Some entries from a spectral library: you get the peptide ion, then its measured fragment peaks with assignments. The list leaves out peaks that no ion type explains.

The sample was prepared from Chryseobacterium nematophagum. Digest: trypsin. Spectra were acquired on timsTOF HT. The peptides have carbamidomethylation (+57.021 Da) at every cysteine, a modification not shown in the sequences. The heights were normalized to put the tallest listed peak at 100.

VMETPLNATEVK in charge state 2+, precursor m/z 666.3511
[203.123] 2 (a2)
[231.118] 4 (b2)
[261.093] 2 (int ME)
[360.160] 8 (b3)
[362.139] 2 (int MET)
[396.226] 2 (int PLNA)
[416.180] 2 (int NATE)
[461.209] 5 (b4)
[476.274] 3 (y4)
[547.312] 3 (y5)
[608.304] 2 (y11-NH3^2)
[616.812] 2 (y11^2)
[626.314] 5 (int PLNATE)
[644.317] 2 (y6-NH3)
[657.343] 4 (precursor-H2O^2)
[661.349] 9 (y6)
[774.439] 5 (y7)
[871.488] 100 (y8)
[954.527] 3 (y9-H2O)
[972.537] 26 (y9)
[1083.563] 5 (y10-H2O)
[1101.579] 32 (y10)
[1214.615] 5 (y11-H2O)
[1232.624] 4 (y11)
Confidence: confident

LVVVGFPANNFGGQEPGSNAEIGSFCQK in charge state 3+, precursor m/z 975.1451
[312.226] 4 (b3)
[411.298] 5 (b4)
[435.202] 3 (y3)
[468.314] 5 (b5)
[556.241] 4 (int PGSNAE)
[582.272] 5 (y4)
[587.398] 5 (a6)
[615.387] 29 (b6)
[669.309] 5 (y5)
[688.817] 4 (y13-H2O^2)
[726.327] 26 (y6)
[762.347] 6 (y14^2)
[839.411] 16 (y7)
[854.890] 3 (y16^2)
[883.399] 3 (y17^2)
[968.452] 8 (y8)
[1146.508] 4 (y22-NH3^2)
[1158.636] 6 (b11)
[1215.658] 3 (b12)
[1228.552] 5 (y23^2)
[1376.625] 7 (y13-H2O)
[1394.642] 100 (y13)
[1400.737] 3 (b14)
[1512.745] 3 (b15-NH3)
[1529.774] 15 (b15)
[1866.918] 3 (b19-H2O)
[2026.895] 3 (y19)
[2122.914] 3 (y20-H2O)
[2309.033] 38 (y22)
[2456.104] 5 (y23)
[2495.113] 4 (y24-H2O)
[2513.141] 5 (y24)
[2612.219] 5 (y25)
Confidence: confident